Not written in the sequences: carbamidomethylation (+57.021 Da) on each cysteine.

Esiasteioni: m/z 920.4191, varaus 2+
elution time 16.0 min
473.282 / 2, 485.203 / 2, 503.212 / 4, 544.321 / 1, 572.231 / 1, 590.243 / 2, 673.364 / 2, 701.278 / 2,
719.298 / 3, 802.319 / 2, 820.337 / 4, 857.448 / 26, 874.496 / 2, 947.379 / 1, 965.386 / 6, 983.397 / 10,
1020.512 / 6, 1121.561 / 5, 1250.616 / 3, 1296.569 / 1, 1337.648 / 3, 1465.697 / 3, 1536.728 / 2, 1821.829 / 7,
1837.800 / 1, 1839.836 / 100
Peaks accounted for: y4 473.282, y5 544.321, y6 673.364, y8 857.448, y9 1020.512, y10 1121.561, y11 1250.616, y12 1337.648, y14 1465.697, y15 1536.728, b6 503.212, b7 590.243, b9 820.337, b10 983.397, b6-H2O 485.203, b7-H2O 572.231, b8-H2O 701.278, b9-H2O 802.319, b10-H2O 965.386, parent 1839.836
Proposed sequence: STDAGASETYPSEAGQIR
Assignment confidence: 99%
Modified residues: none
Calculated monoisotopic mass: 1838.8282 Da
Error: -2.5 ppm
Cleavages seen: 10 of 17
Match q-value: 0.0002
Protein's organism: Phytophthora nicotianae
Measured neutral mass: 1838.824 Da
Termini: one end was not made by the enzyme

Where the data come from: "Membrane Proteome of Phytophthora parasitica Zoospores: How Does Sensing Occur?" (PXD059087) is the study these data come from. This one is from Phytophthora nicotianae. Protease used: trypsin. Tandem mass spectra were obtained on timsTOF Pro.